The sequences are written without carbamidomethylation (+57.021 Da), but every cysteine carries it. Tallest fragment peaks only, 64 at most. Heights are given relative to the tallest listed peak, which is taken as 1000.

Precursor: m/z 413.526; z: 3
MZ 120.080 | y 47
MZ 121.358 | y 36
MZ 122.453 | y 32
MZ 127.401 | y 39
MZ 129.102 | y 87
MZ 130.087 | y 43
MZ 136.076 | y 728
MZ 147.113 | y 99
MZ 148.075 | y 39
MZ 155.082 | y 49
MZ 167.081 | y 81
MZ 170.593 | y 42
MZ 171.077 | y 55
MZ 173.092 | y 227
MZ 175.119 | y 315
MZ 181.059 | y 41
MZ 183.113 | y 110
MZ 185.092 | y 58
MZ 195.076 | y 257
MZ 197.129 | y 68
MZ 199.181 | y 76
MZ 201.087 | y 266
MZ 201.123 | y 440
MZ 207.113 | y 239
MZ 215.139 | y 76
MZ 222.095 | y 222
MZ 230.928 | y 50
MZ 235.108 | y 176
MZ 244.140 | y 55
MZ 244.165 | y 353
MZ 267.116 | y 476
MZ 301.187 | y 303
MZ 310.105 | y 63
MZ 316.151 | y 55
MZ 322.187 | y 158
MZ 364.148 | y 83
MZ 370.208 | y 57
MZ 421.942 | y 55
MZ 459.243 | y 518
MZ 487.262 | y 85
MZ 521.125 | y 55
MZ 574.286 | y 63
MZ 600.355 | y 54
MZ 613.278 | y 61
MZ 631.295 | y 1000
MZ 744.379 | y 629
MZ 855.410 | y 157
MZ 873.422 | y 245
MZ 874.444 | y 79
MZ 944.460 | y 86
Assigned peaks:
175.12,y(1)
322.19,y(2)
459.24,y(3)
631.30,y(5)
316.15,y(5)^2
744.38,y(6)
873.42,y(7)
944.46,y(8)
613.28,y(5)-H2O
855.41,y(7)-H2O
267.12,a(2)
173.09,AE-CO internal
201.09,AE internal
207.11,YA-CO internal
235.11,YA internal
364.15,YAE internal
120.08,Imm-F
136.08,Imm-Y
Matches: {"MYAEIGDHFR": 0.99}
Modified residues: none
Calculated mass: 1237.5550 Da
Intensity explained: 63%
Bonds covered: 7 of 9
Species: Trichoplusia ni
Observed mass: 1237.556 Da

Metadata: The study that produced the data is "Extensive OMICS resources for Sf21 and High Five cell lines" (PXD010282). Species listed for the study: Spodoptera frugiperda and Trichoplusia ni. Sample details: strain: High Five; material: cells; extract: tryptic peptides, high pH reversed-phase prefractionated; method: MaxQuant Andromeda peak list, HCD FTMS. Proteolytic enzyme: trypsin. Fragment m/z values are singly charged equivalents where a charge could be assigned, and as recorded otherwise.